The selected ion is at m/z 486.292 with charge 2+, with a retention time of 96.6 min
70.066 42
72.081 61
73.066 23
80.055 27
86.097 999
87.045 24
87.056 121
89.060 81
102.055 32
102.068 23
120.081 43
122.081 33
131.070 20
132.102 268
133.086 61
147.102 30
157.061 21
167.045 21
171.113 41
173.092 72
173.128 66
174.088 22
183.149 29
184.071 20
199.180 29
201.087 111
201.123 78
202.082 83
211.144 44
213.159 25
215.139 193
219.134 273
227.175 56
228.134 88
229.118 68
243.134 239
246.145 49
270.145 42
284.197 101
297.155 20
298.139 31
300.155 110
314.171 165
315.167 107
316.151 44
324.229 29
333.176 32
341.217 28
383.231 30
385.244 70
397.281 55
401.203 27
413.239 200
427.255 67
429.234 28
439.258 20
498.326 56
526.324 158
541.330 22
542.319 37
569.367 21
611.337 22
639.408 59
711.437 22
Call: IEAVLLNSL (confidence 80%) or AEVLILNSI (confidence 15%)
More than one sequence is compatible with the scan.
Precursor neutral mass: 970.569 Da
Marked peaks, taking the likeliest candidate: immonium V at 72.081; immonium L/I at 86.097; immonium N at 87.056; immonium E at 102.055; y1 at 132.102; AV internal at 171.113; EA-CO internal at 173.092; NS-CO internal at 174.088; NS-H2O internal at 184.071; LL-CO internal at 199.180; EA internal at 201.087; y2-H2O at 201.123; NS internal at 202.082; VL internal at 213.159; a2 at 215.139; y2 at 219.134; LL internal at 227.175; LN internal at 228.134; b2 at 243.134; AVL internal at 284.197; EAV internal at 300.155; b3 at 314.171; y3-H2O at 315.167; y3-NH3 at 316.151; y3 at 333.176; LLN internal at 341.217; a4 at 385.244; AVLL internal at 397.281; b4 at 413.239; y4-NH3 at 429.234; a5 at 498.326; b5 at 526.324; y5-H2O at 541.330; y5-NH3 at 542.319; b6 at 639.408; y7-H2O at 711.437

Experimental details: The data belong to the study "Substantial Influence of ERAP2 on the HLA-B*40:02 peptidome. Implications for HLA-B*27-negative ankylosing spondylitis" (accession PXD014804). Species: Homo sapiens. Recorded for this sample: strain: HMy2.C1R transfected with HLA-B*40:02; material: B lymphoblastoid cells; extract: HLA class I-bound peptides (W6/32 immunoaffinity, acid elution). Undigested sample; no protease applied. The instrument was Q Exactive, and the fragmentation method was HCD.